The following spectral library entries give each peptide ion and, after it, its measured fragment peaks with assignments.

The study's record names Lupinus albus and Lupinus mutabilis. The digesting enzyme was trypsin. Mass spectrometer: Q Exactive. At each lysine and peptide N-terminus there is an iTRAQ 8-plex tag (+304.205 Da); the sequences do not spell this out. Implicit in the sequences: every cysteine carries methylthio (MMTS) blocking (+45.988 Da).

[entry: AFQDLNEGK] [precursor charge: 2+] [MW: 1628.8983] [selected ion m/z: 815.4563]
	1486.801 (265)
	1469.797 (144)
	1467.787 (84)
	1465.769 (49)
	1411.713 (332)
	1409.703 (100)
	1325.700 (999)
	1307.684 (151)
	1254.665 (234) <y8>
	1196.598 (111)
	1179.603 (102) <b8>
	1122.568 (184) <b7>
	1107.591 (94) <y7>
	1094.569 (39)
	1053.545 (119)
	993.528 (174) <b6>
	979.538 (188) <y6>
	909.514 (47)
	879.489 (157) <b5>
	864.511 (218) <y5>
	806.943 (304) <p-NH3²⁺>
	805.459 (91)
	792.472 (57)
	766.402 (514) <b4>
	751.424 (153) <y4>
	734.400 (81) <y4-NH3>
	695.391 (53)
	651.375 (207) <b3>
	637.382 (107) <y3>
	523.317 (203) <b2>
	508.340 (261) <y2>
	506.293 (60)
	495.322 (88) <a2>
	451.318 (235) <y1>
	392.244 (57)
	376.249 (727) <b1>
	348.254 (80) <a1>
	305.206 (239)
	290.155 (29)
	274.189 (35)
	244.095 (33)
	233.135 (38)
	223.203 (75)
	221.196 (147)
	219.195 (678)
	215.122 (22)
	205.193 (118)
	203.186 (224)
	201.185 (886)
	188.126 (128)
	175.121 (46)
	165.120 (28)
	163.112 (151)
	161.113 (109)
	159.104 (69)
	157.100 (25)
	149.119 (55)
	147.112 (169)
	145.108 (461)
	143.106 (356)
	141.098 (132)
	139.089 (38)
	136.078 (28)
	101.084 (43)
END
How sure: firm

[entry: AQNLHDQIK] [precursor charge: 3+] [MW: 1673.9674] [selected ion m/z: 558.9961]
	1035.524 (106)
	976.570 (103)
	814.463 (267)
	810.449 (102)
	807.487 (265) <y4>
	767.909 (159)
	763.934 (153)
	757.417 (98)
	746.435 (98)
	731.435 (471) <b4>
	703.441 (129) <a4>
	692.461 (180) <y3>
	686.852 (422)
	677.414 (108)
	675.436 (132) <y3-NH3>
	623.366 (104)
	618.350 (621) <b3>
	564.401 (196) <y2>
	556.302 (309)
	547.295 (133) <b7-H2O²⁺>
	538.345 (260)
	532.372 (189)
	508.341 (133)
	504.311 (192) <b2>
	492.267 (248) <b6²⁺>
	472.778 (216) <y5²⁺>
	451.318 (823) <y1>
	447.285 (724)
	443.756 (91)
	434.253 (183)
	427.741 (98)
	420.242 (245)
	388.279 (113)
	376.249 (477) <b1>
	362.231 (156)
	321.699 (520)
	305.212 (424) <cleaved tag>
	278.661 (94)
	253.095 (124)
	233.148 (100)
	223.198 (213)
	221.196 (192)
	219.196 (798)
	213.090 (175)
	205.192 (235)
	203.186 (229)
	201.183 (999)
	188.129 (135)
	175.122 (152)
	163.111 (393)
	161.111 (304)
	159.098 (189)
	157.104 (145)
	156.077 (92)
	153.106 (140)
	149.119 (143)
	147.109 (233)
	145.107 (641)
	143.105 (460)
	141.097 (264)
	139.089 (147)
	136.078 (461)
	129.095 (191)
	101.079 (191)
END
How sure: firm

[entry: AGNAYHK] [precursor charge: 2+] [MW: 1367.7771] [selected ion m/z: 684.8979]
	1225.690 (248)
	1208.669 (147)
	1205.664 (104)
	1150.598 (296)
	1148.593 (88)
	1100.478 (70)
	1064.581 (999)
	1046.571 (132)
	993.542 (209) <y6>
	936.490 (160)
	918.478 (218) <b6>
	874.503 (73)
	846.397 (87)
	809.360 (96)
	781.416 (248) <b5>
	753.428 (90)
	751.443 (107) <y3>
	675.889 (189) <p-H2O²⁺>
	669.842 (316)
	660.810 (78)
	652.302 (66)
	618.351 (239) <b4>
	588.378 (209) <y2>
	575.805 (189)
	547.308 (189)
	451.317 (372) <y1>
	433.242 (127)
	419.254 (48)
	376.251 (299) <b1>
	323.224 (102)
	305.210 (196) <cleaved tag>
	267.111 (130)
	249.101 (84)
	225.100 (36)
	223.203 (46)
	221.176 (139)
	219.196 (550)
	205.194 (33)
	203.186 (154)
	201.186 (754)
	195.091 (33)
	188.140 (76)
	185.095 (27)
	175.122 (155)
	165.120 (126)
	163.112 (155)
	159.106 (68)
	149.119 (30)
	147.112 (74)
	145.107 (386)
	143.105 (316)
	141.098 (87)
	139.089 (25)
	136.078 (100) <imm Y>
	129.094 (56)
	126.058 (25)
	101.080 (90)
END
How sure: firm

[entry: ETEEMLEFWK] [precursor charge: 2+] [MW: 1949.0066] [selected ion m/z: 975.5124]
	1806.895 (128)
	1645.809 (636)
	1516.755 (224) <y9>
	1313.621 (362) <b8>
	1166.555 (444) <b7>
	1037.508 (257) <b6>
	1026.599 (79) <y5>
	966.499 (125) <p-H2O²⁺>
	958.468 (235)
	924.427 (390) <b5>
	913.511 (128) <y4>
	896.437 (80) <a5>
	793.389 (377) <b4>
	784.462 (188) <y3>
	763.411 (999)
	664.346 (188) <b3>
	637.397 (193) <y2>
	451.319 (562) <y1>
	434.255 (500) <b1>
	369.207 (111)
	326.174 (144)
	322.190 (809)
	305.199 (207)
	221.196 (78)
	219.196 (432)
	213.089 (182)
	205.193 (60)
	203.183 (136)
	201.181 (638)
	191.108 (44)
	188.123 (118)
	175.122 (175)
	163.111 (220)
	161.113 (74)
	159.096 (207)
	147.112 (87)
	145.107 (310)
	143.107 (312)
	141.099 (70)
	136.078 (115)
	130.068 (62)
	110.074 (50)
	102.058 (68)
END
How sure: firm

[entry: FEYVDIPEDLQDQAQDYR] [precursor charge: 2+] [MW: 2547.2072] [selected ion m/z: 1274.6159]
	2244.006 (181)
	2096.926 (159) <y17>
	1967.883 (168) <y16>
	1804.845 (113) <y15>
	1775.777 (323)
	1705.768 (270) <y14>
	1590.744 (407) <y13>
	1477.659 (983) <y12>
	1448.681 (163)
	1265.619 (197) <p-H2O²⁺>
	1234.549 (146) <y10-NH3>
	1136.541 (294) <y9>
	1071.569 (485) <b6>
	1043.578 (80) <a6>
	958.484 (999) <b5>
	843.454 (232) <b4>
	780.368 (360) <y6>
	774.471 (214)
	744.388 (315) <b3>
	661.382 (426)
	581.327 (387) <b2>
	571.299 (216)
	553.330 (86) <a2>
	548.372 (97)
	532.339 (101)
	475.319 (56)
	457.254 (70)
	452.280 (379) <b1>
	433.270 (240)
	424.289 (72) <a1>
	362.232 (50)
	347.169 (55)
	342.133 (54) <internal PED>
	338.185 (732) <y2>
	321.159 (59) <y2-NH3>
	305.213 (142) <cleaved tag>
	299.634 (30)
	233.098 (42)
	223.203 (37)
	221.197 (67)
	219.196 (209)
	205.191 (34)
	203.187 (65)
	201.186 (190)
	182.733 (34)
	175.122 (150) <y1>
	161.113 (45)
	147.112 (117)
	145.107 (244)
	143.104 (195)
	141.096 (67)
	136.078 (66) <imm Y>
END
How sure: firm